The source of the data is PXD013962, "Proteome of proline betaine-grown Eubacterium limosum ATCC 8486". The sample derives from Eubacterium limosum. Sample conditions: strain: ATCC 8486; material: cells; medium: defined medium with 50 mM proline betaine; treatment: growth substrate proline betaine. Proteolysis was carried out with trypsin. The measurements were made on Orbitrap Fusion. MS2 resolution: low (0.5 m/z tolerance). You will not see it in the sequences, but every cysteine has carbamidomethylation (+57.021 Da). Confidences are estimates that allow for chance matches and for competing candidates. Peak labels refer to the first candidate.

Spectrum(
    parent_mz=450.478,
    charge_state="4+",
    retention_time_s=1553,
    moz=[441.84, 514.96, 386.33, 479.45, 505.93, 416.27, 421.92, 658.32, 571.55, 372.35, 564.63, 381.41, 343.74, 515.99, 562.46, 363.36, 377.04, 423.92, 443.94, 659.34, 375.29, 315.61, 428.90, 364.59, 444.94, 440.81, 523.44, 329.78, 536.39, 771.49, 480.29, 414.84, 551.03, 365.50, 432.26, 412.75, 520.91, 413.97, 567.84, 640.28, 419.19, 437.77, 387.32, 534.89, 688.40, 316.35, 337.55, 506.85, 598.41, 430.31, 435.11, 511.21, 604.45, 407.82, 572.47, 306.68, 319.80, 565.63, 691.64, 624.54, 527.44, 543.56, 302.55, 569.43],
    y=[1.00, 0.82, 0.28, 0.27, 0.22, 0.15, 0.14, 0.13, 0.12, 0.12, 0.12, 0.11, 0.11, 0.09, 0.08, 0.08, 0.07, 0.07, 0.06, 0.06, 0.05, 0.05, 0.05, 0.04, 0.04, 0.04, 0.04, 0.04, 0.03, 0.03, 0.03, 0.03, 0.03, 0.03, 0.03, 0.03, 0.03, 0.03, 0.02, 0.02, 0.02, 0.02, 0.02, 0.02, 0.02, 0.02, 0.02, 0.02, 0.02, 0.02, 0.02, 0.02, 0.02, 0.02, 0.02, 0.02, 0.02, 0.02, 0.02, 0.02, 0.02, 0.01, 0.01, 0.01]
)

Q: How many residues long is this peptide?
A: Length: 15 residues.

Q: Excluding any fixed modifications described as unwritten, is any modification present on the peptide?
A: No reportable modification.

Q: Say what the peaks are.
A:
| m/z | ion |
|---|---|
| 514.96 | y9++ |
| 386.33 | b6++ |
| 479.45 | y8++ or y12+++ |
| 421.92 | b7++ |
| 658.32 | b5 |
| 571.55 | y10++ |
| 381.41 | y10+++ |
| 343.74 | y9+++ |
| 562.46 | y10-H2O++ |
| 659.34 | b5 13C |
| 771.49 | b6 |

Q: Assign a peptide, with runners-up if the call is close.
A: EHPFFIATQAHPEFK, 99%

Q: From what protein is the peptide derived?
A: CTP synthase (pyrG, A0AAC9QYV7), residues 500 to 514.